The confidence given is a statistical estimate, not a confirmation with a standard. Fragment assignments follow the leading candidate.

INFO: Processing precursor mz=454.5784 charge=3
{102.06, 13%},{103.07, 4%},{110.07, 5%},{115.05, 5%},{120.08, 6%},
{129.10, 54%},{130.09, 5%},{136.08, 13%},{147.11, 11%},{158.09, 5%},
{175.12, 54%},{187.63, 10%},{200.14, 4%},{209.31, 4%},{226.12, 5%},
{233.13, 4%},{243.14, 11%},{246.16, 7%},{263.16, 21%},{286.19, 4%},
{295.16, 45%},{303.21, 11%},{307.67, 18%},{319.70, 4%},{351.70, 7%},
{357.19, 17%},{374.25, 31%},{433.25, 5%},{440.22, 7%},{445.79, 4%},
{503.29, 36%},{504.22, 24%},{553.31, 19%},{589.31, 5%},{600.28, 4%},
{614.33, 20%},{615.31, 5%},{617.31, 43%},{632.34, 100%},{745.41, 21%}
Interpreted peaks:
| m/z | ion |
|---|---|
| 175.12 | y(1) +R |
| 303.21 | y(2) +K |
| 374.25 | y(3) +A |
| 187.63 | y(3) 2+ |
| 503.29 | y(4) +E |
| 632.34 | y(5) +E |
| 745.41 | y(6) +I |
| 115.05 | b(2) +GG |
| 357.19 | b(4) +NK |
| 504.22 | b(5) +M(ox) |
| 617.31 | b(6) +I |
| 158.09 | y(1)-NH3 |
| 286.19 | y(2)-NH3 |
| 243.14 | y(4)-H2O 2+ |
| 614.33 | y(5)-H2O |
| 615.31 | y(5)-NH3 |
| 307.67 | y(5)-H2O 2+ |
| 440.22 | b(5)-CH4SO |
| 553.31 | b(6)-CH4SO |
| 600.28 | b(6)-NH3 |
| 589.31 | a(6) |
| 433.25 | prec-CH4SO 3+ |
| 200.14 | int(AK) |
| 102.06 | Imm-E |
Best candidate: GGNKM(ox)IIEEAKR [very high, 99%]
Molecular formula: C56H100N18O19S | Cleavages seen: 9 of 11 | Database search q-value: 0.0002 | Protein: T-complex protein 1 subunit epsilon (CCT5, P48643) | Taxon: Homo sapiens | Measured neutral mass: 1360.713 Da

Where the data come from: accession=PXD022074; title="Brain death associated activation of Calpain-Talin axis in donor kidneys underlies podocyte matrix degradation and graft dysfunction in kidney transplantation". The sample was sourced from Homo sapiens. The sample: run type: fraction series; material: kidney cortex biopsy, pooled; fraction: gel slice 12. The proteins had been digested by trypsin. Run on Q Exactive HF.